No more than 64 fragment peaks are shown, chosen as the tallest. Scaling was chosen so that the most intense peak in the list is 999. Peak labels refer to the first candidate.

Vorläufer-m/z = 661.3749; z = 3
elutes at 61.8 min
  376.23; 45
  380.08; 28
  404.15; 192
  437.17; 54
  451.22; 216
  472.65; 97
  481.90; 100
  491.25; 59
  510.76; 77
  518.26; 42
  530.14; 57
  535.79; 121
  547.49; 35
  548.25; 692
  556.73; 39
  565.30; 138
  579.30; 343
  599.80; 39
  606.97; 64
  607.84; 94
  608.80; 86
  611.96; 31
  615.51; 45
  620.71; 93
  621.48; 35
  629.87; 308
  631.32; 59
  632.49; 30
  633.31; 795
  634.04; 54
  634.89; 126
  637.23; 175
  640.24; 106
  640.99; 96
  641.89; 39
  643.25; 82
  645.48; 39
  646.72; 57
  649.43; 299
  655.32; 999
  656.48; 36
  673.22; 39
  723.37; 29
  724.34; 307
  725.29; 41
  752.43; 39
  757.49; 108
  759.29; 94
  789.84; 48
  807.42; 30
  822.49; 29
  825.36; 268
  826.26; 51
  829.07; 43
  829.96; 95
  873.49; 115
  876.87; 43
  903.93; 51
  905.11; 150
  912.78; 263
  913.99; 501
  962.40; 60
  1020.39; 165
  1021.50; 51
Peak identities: y1 +K(+304.21) (451.22); y2 +W (637.23); y3 +S (724.34); y4 +T (825.36); y5 +H (962.40); y5^2 (481.90); y10^2 (789.84); b1 +(+304.21)-V (404.15); b2 +N (518.26); b3 +I (631.32); b4 +Q (759.29); b5 +N (873.49); b5^2 (437.17); b6 +F (1020.39); b6^2 (510.76); b7^2 +H (579.30); b8^2 +T (629.87); b9^2 +S (673.22); y4-18 (807.42); y5-18^2 (472.65); b8-18^2 (620.71); b10-18^2 (757.49); a1 (376.23); precursor-18^3 (655.32); b3+i (632.49); y3+i (725.29); y4+i (826.26); b6+i (1021.50)
Candidate: (+304.21)-VNIQNFHTSWK(+304.21)
Estimated confidence: 0.99
Error: -0.1 ppm; Share of listed intensity explained: 48%; Backbone bonds with an ion: 10 of 10; Protein: Alpha-actinin-2 (ACTN2, P35609); Taxon: Homo sapiens; Specificity: one end was not made by the enzyme; Order taken from the database: none

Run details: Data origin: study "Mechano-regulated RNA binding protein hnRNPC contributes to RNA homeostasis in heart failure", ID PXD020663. Derived from Homo sapiens. The digestion used trypsin. Fragmentation by CID; spectra measured on Orbitrap Fusion Lumos. Fragment tolerance: 0.5 m/z.